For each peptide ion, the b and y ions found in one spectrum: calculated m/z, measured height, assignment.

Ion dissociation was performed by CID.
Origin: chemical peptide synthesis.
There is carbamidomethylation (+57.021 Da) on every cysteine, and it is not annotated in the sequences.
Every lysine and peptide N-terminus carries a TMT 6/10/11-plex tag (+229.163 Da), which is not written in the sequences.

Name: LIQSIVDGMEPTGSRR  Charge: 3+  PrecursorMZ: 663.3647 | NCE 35
238.1404/1 y4 2+
288.6642/1 y5 2+
337.1906/36 y6 2+
343.2543/9 b1
401.7119/4 y7 2+
418.2521/1 y3
456.3383/9 b2
467.2322/2 y8 2+
475.2736/2 y4
495.7429/100 y9 2+
553.2564/5 y10 2+
576.3212/5 y5
584.3969/11 b3
602.7906/5 y11 2+
671.4290/10 b4
673.3740/9 y6
702.8486/2 y13 2+
766.8779/7 y14 2+
784.5130/18 b5
802.4166/3 y7
823.4200/16 y15 2+
883.5814/9 b6
907.4876/18 b15 2+
933.4571/1 y8
990.4785/7 y9
998.6083/53 b7
1055.6299/7 b8
1186.6703/3 b9
1315.7129/8 b10
1317.6580/1 y12

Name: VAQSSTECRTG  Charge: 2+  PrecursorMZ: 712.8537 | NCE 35
329.2386/35 b1
333.1881/2 y3
400.2757/28 b2
449.1902/4 y8 2+
493.2188/100 y4
513.2195/5 y9 2+
528.3343/36 b3
615.3663/17 b4
622.2614/12 y5
624.8138/94 b9 2+
675.3377/33 b10 2+
702.3984/15 b5
723.3090/4 y6
803.4460/18 b6
810.3411/15 y7
897.3730/25 y8
932.4886/95 b7
1025.4316/24 y9
1092.5193/10 b8
1096.4688/83 y10
1248.6204/1 b9

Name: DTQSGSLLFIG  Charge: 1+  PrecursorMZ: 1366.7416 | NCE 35
446.2448/8 b2
574.3034/12 b3
661.3354/16 b4
718.3569/12 b5
805.3889/36 b6
918.4730/60 b7
1022.5517/4 y10
1031.5570/100 b8
1178.6255/68 b9
1291.7096/24 b10

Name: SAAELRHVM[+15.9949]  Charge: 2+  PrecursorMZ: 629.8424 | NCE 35
265.1216/5 y2
317.2022/5 b1
388.2393/5 b2
400.7078/5 y6 2+
402.1806/10 y3
429.2558/10 b6 2+
459.2765/5 b3
497.7852/18 b7 2+
547.3194/100 b8 2+
558.2817/5 y4
588.3190/95 b4
671.3657/62 y5
701.4031/5 b5
800.4083/3 y6
857.5042/13 b6
871.4454/5 y7
942.4825/5 y8
994.5632/3 b7
1093.6316/3 b8

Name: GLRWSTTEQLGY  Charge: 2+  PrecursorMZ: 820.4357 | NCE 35
400.2757/1 b2
480.2453/1 y4
516.2954/2 b7 2+
556.3768/3 b3
580.8167/23 b8 2+
644.8460/100 b9 2+
701.3880/60 b10 2+
710.3356/2 y6
729.8987/50 b11 2+
742.4562/2 b4
811.3832/18 y7
930.5359/2 b6
1031.5835/3 b7
1160.6261/8 b8
1288.6847/8 b9

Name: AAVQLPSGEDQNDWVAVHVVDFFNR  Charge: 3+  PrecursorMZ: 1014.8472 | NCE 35
301.2073/2 b1
372.2444/8 b2
436.2303/5 y3
471.3128/14 b3
517.2643/19 y8 2+
566.7985/7 y9 2+
583.2987/63 y4
599.3714/46 b4
602.3171/19 y10 2+
651.8513/5 y11 2+
698.3256/27 y5
712.4555/100 b5
744.8909/33 y12 2+
797.3940/45 y6
802.4044/2 y13 2+
809.5082/7 b6
859.4259/7 y14 2+
896.4625/40 y7
923.4552/13 y15 2+
953.5618/5 b8
980.9686/9 y16 2+
1033.5214/70 y8
1045.4900/2 y17 2+
1074.0007/29 y18 2+
1082.6044/14 b9
1117.5167/3 y19 2+
1123.5739/37 b19 2+
1132.5898/22 y9
1166.0431/12 y20 2+
1173.1080/31 b20 2+
1197.6312/17 b10
1203.6270/46 y10
1222.5851/13 y21 2+
1230.6215/86 b21 2+
1286.6144/3 y22 2+
1302.6953/17 y11
1304.1556/13 b22 2+
1325.6898/7 b11
1336.1486/7 y23 2+
1371.6671/3 y24 2+
1377.6899/8 b23 2+
1434.7113/9 b24 2+
1439.7328/5 b12
1488.7747/3 y12
1554.7598/33 b13
1603.8016/2 y13
1717.8445/1 y14
1740.8390/2 b14
1839.9075/5 b15
1910.9446/6 b16